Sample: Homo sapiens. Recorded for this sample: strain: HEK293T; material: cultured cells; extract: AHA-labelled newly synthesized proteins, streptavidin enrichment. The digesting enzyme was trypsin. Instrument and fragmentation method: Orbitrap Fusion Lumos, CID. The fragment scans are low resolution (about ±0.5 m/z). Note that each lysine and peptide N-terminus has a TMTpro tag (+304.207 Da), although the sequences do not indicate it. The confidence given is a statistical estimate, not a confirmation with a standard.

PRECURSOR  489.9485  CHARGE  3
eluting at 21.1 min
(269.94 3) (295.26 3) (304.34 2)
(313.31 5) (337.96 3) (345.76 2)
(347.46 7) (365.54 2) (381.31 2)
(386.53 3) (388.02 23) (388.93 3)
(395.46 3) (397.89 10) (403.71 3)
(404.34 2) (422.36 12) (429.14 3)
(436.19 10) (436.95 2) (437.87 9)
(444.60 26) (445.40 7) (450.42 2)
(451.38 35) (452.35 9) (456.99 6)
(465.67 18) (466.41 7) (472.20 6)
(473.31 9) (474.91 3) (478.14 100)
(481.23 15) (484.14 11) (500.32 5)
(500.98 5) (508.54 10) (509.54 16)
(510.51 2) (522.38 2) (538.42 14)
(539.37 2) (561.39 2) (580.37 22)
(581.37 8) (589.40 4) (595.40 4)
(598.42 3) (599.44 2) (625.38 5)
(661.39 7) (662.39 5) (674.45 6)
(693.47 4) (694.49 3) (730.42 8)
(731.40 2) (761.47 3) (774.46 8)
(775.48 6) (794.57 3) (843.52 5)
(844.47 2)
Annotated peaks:
- b4(2+), 422.36
- y1, 451.38
- b5(2+), 465.67
- prec-H2O(3+), 484.14
- b6(2+), 509.54
- y2, 538.42
- y2 iso1, 539.37
- y3, 625.38
- b3, 730.42
- b3 iso1, 731.40
- b4, 843.52
- b4 iso1, 844.47
Ranked matches: {"FYDLSSK": 0.75}
Observed mass: 1466.824 Da